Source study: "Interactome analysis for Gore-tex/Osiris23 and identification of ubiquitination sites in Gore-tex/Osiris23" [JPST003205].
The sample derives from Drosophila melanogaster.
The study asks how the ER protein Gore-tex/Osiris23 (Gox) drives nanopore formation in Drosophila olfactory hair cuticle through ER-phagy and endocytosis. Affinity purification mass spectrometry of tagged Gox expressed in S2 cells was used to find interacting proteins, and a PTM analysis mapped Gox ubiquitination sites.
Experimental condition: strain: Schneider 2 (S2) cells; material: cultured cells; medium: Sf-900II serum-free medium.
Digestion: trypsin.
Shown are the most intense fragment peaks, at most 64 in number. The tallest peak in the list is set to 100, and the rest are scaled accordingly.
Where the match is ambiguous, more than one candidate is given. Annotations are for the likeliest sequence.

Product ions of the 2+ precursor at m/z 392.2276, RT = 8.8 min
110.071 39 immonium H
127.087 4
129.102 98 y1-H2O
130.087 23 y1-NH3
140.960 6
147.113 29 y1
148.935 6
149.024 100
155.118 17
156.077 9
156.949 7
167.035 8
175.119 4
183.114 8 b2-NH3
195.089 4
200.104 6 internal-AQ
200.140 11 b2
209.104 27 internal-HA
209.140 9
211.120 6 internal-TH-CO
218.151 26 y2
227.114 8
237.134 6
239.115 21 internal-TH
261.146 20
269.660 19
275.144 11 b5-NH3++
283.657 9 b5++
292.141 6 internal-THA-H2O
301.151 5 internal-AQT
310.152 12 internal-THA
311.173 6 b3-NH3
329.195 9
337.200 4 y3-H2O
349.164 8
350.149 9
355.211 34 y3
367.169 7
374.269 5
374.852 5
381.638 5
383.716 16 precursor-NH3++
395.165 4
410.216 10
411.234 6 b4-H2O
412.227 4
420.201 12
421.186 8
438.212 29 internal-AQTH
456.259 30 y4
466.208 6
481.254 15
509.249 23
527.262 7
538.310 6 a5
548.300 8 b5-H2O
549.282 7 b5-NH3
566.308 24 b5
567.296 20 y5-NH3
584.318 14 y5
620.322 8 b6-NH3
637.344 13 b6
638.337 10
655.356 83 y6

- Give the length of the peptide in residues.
  Peptide length = 7 residues.

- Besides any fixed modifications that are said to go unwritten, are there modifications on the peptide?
  No modifications to list.

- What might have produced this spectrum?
  1) KAQTHAK (high)

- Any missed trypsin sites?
  The sequence shows 1: after K1.

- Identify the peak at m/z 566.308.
  The ion b5 accounts for m/z 566.308: the first 5 residues (KAQTH), charge 1+.

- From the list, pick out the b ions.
  b2, b5 and b6.

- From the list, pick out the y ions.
  y1, y2, y3, y4, y5 and y6.